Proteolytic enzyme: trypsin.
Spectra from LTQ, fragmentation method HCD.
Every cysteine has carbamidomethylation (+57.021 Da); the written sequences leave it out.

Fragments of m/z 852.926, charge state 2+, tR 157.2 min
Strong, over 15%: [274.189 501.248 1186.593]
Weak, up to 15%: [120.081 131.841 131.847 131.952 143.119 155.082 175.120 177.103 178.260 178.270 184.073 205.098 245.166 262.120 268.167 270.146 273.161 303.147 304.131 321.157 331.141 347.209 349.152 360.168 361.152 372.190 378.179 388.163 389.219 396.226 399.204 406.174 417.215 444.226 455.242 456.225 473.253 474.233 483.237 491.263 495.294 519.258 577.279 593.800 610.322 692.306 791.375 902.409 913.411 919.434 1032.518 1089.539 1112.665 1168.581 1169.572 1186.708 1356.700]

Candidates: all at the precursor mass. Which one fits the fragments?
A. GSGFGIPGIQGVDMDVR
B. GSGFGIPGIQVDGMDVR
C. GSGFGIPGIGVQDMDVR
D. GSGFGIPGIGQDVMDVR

Which one? B, GSGFGIPGIQVDGMDVR.

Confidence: confident
Ion assignments:
120.081 → immonium F
155.082 → internal PG
175.120 → y1
177.103 → internal GF-CO
184.073 → b3-H2O
205.098 → internal GF
262.120 → internal GFG
268.167 → internal GIP
274.189 → y2
321.157 → a4
331.141 → b4-H2O
349.152 → b4
372.190 → y3-NH3
378.179 → a5
388.163 → b5-H2O
389.219 → y3
396.226 → internal PGIQ
406.174 → b5
491.263 → a6
495.294 → internal PGIQV
501.248 → b6-H2O
519.258 → b6
577.279 → y5
593.800 → y11^2
610.322 → internal PGIQVD
692.306 → y6
791.375 → y7
902.409 → y8-NH3
919.434 → y8
1032.518 → y9
1089.539 → y10
1169.572 → y11-NH3
1186.593 → y11
1356.700 → y13